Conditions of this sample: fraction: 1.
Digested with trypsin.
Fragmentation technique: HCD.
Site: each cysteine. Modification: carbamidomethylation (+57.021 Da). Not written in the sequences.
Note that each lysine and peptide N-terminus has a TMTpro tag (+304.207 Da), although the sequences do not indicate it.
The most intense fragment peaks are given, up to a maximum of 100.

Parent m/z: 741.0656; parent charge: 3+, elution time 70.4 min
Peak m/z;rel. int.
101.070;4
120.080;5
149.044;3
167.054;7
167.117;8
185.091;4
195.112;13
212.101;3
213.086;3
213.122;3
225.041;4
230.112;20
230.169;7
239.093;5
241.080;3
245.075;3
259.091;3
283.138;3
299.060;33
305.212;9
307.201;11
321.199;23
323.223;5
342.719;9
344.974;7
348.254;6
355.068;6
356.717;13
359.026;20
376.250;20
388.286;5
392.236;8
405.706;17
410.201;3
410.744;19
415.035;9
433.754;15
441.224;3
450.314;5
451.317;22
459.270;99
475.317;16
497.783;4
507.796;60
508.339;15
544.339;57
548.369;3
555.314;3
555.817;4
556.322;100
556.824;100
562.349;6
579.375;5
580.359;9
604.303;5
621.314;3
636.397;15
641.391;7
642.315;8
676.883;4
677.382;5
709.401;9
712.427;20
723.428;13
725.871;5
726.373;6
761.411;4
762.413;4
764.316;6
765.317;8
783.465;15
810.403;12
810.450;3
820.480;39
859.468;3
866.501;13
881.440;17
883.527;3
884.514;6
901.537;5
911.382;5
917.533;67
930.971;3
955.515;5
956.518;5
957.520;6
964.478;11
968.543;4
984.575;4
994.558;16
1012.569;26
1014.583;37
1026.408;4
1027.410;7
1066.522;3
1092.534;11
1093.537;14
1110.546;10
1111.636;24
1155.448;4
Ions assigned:
451.32 → y1
508.34 → y2
579.38 → y3
636.40 → y4
723.43 → y5
820.48 → y6
410.74 → y6++
917.53 → y7
459.27 → y7++
1014.58 → y8
507.80 → y8++
1111.64 → y9
556.32 → y9++
376.25 → b1
475.32 → b2
642.32 → b3
810.40 → b5
881.44 → b6
1110.55 → b8
562.35 → y3-NH3
544.34 → b3-H3PO4
641.39 → b4-H3PO4
712.43 → b5-H3PO4
783.47 → b6-H3PO4
884.51 → b7-H3PO4
964.48 → b7-H2O
1012.57 → b8-H3PO4
1092.53 → b8-H2O
348.25 → a1
167.12 → int PP-CO
185.09 → int PS
195.11 → int PP
212.10 → int TQ-H2O
230.11 → int TQ
410.20 → int PPSGA
101.07 → imm Q
305.21 → whole tag
556.82 → y9++ 13C
1093.54 → b8-H2O 13C
Candidate peptides:
* AVS(+79.97)PAATQPPPPSGAGK [very strong]
Modified residues: phosphorylation on S3
Monoisotopic mass: 2220.1801 Da
Error: -2.3 ppm
Intensity explained: 69%